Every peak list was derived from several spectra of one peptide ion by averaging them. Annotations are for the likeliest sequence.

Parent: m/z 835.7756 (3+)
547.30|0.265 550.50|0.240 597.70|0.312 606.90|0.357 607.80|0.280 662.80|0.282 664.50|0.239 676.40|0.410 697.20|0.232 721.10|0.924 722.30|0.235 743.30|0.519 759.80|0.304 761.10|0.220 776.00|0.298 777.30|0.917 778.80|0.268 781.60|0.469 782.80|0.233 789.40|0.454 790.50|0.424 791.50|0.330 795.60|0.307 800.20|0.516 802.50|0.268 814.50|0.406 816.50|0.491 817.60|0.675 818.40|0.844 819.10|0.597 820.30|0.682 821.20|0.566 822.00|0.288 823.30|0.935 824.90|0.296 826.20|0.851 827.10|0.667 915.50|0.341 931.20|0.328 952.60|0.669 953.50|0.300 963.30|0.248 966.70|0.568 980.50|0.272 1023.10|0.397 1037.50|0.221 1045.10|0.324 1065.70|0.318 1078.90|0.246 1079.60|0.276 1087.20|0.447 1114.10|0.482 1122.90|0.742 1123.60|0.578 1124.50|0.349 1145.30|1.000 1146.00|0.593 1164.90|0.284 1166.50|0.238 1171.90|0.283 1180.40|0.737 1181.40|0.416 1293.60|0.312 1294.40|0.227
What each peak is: 547.30: y5; 676.40: y6 +E; 789.40: y7 +I; 952.60: y8 +Y; 1065.70: y9 +I; 1293.60: y11 +LD; 966.70: y17(2+); 1023.10: y18(2+) +L; 1079.60: y19(2+) +L; 1123.60: y20(2+) +S; 1171.90: y21(2+) +P; 781.60: y21(3+); 550.50: b10(2+); 606.90: b11(2+) +L; 721.10: b13(2+) +LD; 777.30: b14(2+) +I; 915.50: b16(2+) +YI; 980.50: b17(2+) +E; 1087.20: b19(2+) +LT; 1180.40: y10 or b21(2+); 953.50: y8+i; 1294.40: y11+i
Call: YPSLLTATDHLLDIYIELTGEK
Reliability: very strong
PTMs: none; Molecular formula: C115H181N25O37; Monoisotopic mass: 2504.3050 Da; Explained intensity: 35%; Cleavages seen: 13 of 21; Order not fixed by the main ion series: T6-H10, L12-D13, L18-T19, G20-K22

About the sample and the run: The sample is from Rattus norvegicus. The fragmentation method was CID. Fragment m/z values are accurate only to about 0.5.